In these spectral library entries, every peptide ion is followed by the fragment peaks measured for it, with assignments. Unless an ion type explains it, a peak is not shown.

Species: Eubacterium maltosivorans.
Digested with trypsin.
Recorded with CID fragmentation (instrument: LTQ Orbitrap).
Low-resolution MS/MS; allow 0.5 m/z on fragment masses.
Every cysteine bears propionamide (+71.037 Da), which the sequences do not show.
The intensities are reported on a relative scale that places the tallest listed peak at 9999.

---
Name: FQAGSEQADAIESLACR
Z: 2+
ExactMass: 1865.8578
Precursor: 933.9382
mass_to_charge: [347.12, 349.37, 533.28, 620.42, 748.31, 749.54, 796.35, 819.44, 862.32, 863.38, 916.58, 987.40, 1048.76, 1049.71, 1100.43, 1119.69, 1120.55, 1591.80]
intensity: [1099, 2971, 2512, 3659, 2181, 9999, 4785, 2065, 5190, 1141, 5707, 2005, 4746, 2474, 2778, 6171, 2527, 3332]
assignment: ["b3", "y2", "y4", "y5 or b6", "b7", "y6", "y15 2+", "b8", "y7", "y7 13C", "b9-H2O or y8-NH3", "b10-H2O", "y9", "y9 13C", "b11-H2O", "y10", "y10 13C", "y15"]
Confidence: confident, 99%

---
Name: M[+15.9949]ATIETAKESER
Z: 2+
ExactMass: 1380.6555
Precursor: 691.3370
mass_to_charge: [302.28, 391.42, 520.15, 531.96, 582.51, 648.38, 682.26, 719.33, 720.45, 820.43, 821.53, 949.57, 1062.60, 1063.49]
intensity: [1289, 2528, 3525, 1096, 2671, 2447, 9999, 1704, 1036, 5009, 1662, 4111, 3457, 914]
assignment: ["b3-H2O", "y3", "y4", "y9 2+", "y10 2+", "y5", "prec-H2O 2+", "y6", "y6 13C", "y7", "y7 13C", "y8", "y9", "y9 13C"]
Confidence: confident, 99%

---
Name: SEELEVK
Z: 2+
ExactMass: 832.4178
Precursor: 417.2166
mass_to_charge: [188.97, 198.98, 216.96, 246.21, 346.10, 375.20, 376.23, 408.30, 488.27, 588.32, 617.32, 618.42]
intensity: [2566, 268, 4589, 1380, 705, 893, 257, 8163, 1272, 1677, 9999, 886]
assignment: ["a2", "b2-H2O", "b2", "y2", "b3", "y3", "y3 13C", "prec-H2O 2+", "y4", "b5", "y5", "y5 13C"]
Confidence: confident, 99%

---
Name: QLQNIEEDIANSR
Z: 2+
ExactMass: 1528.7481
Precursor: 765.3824
mass_to_charge: [376.23, 447.24, 597.50, 675.40, 756.65, 804.40, 915.50, 916.49, 933.49, 934.49, 1160.66, 1338.51]
intensity: [1098, 1042, 626, 639, 9999, 812, 604, 872, 2949, 759, 413, 455]
assignment: ["y3", "y4", "b5", "y6", "prec-H2O 2+", "y7", "y8-H2O", "y8-NH3", "y8", "y8 13C", "y10", "b12-NH3"]
Confidence: confident, 99%

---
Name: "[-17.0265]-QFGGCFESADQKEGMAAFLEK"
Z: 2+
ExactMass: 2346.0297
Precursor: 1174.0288
mass_to_charge: [536.50, 547.08, 769.98, 805.29, 823.39, 866.48, 900.90, 906.61, 981.30, 1096.46, 1123.27, 1124.46, 1165.21, 1207.32, 1233.62, 1234.44, 1251.41, 1366.75, 1367.76, 1437.56, 1481.68, 1506.65, 1524.47, 1653.87, 1958.66]
intensity: [2389, 2020, 2143, 3364, 1653, 3005, 3269, 2663, 1428, 1532, 3894, 1892, 2932, 2314, 2361, 1743, 9999, 6127, 1362, 5014, 2861, 1999, 8949, 2668, 1615]
assignment: ["y4", "b5", "b14 2+", "b7-H2O", "b7", "y8", "y16 2+", "b17 2+", "b9", "b10", "y10", "y10 13C", "prec-H2O 2+", "b11-NH3", "y11-H2O", "y11-H2O 13C", "y11", "y12", "y12 13C", "y13", "b13", "y14-H2O", "y14", "y15", "b18"]
Confidence: confident, 99%